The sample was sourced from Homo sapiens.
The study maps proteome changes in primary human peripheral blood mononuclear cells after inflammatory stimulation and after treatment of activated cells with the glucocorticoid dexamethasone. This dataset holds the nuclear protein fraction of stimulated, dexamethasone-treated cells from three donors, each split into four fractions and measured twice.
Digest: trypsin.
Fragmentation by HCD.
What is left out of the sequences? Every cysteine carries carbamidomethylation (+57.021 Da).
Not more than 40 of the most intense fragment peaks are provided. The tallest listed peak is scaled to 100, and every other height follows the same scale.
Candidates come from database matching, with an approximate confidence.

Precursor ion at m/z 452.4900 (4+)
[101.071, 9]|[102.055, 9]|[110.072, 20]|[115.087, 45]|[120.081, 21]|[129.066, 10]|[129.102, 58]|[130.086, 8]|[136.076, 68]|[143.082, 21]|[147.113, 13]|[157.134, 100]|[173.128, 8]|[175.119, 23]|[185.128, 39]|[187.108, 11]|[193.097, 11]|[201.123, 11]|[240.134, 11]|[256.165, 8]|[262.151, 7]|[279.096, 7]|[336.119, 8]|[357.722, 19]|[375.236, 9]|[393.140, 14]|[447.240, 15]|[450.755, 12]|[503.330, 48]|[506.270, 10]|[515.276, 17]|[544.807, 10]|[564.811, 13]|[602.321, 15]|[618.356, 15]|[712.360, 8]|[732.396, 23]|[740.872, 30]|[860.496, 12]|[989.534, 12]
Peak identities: y1 +K 147.113; y4 +SRI 503.330; y5 +N(deam) 618.356; y6 +N 732.396; y7 +K 860.496; y8 +E 989.534; y9²⁺ +V 544.807; y10²⁺ +D 602.321; y12²⁺ +GY 712.360; y13²⁺ +G 740.872; b2 +AL 185.128; b3 +A 256.165; y1-H2O 129.102; y1-NH3 130.086; a2 157.134; int(AG-CO) 101.071; int(AA-CO) 115.087; int(AG) 129.066; int(AA) 143.082; int(YD) 279.096; int(GYD) 336.119; int(GGYD) 393.140; E immonium 102.055; Y immonium 136.076
Proposed peptides:
1. ALAAGGYDVEKNN(deam)SRIK (very high)
Modifications: deamidation on N13 | Precursor mass error: +2.1 ppm | Intensity explained: 73% | Bond coverage: 12 of 16 | Protein's organism: Homo sapiens